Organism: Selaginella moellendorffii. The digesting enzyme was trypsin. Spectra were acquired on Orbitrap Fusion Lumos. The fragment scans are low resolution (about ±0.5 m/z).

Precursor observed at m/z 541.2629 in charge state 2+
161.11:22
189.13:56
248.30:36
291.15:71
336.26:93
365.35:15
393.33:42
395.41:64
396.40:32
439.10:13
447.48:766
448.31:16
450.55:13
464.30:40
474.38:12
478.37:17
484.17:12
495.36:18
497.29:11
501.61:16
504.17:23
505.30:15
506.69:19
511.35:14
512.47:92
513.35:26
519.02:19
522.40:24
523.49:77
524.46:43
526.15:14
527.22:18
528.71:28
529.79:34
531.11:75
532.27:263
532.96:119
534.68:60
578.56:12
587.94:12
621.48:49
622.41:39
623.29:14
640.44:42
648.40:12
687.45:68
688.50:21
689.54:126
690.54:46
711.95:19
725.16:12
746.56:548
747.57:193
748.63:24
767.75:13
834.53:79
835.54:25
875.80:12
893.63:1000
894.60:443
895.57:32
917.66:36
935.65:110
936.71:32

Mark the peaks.
mz,ion
248.30,y2 +TK
395.41,y3 +F
689.54,y5 +FF
746.56,y6 +G
893.63,y7 +F
447.48,y7 2+
189.13,b2 +GM
336.26,b3 +F
393.33,b4 +G
687.45,b6 +FF
834.53,b7 +F
935.65,b8 +T
522.40,b5-H2O
917.66,b8-H2O
512.47,a5
532.27,prec-H2O 2+
688.50,b6 iso1
690.54,y5 iso1
747.57,y6 iso1
835.54,b7 iso1
894.60,y7 iso1
936.71,b8 iso1

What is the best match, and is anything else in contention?
1) GMFGFFFTK - secure, 99%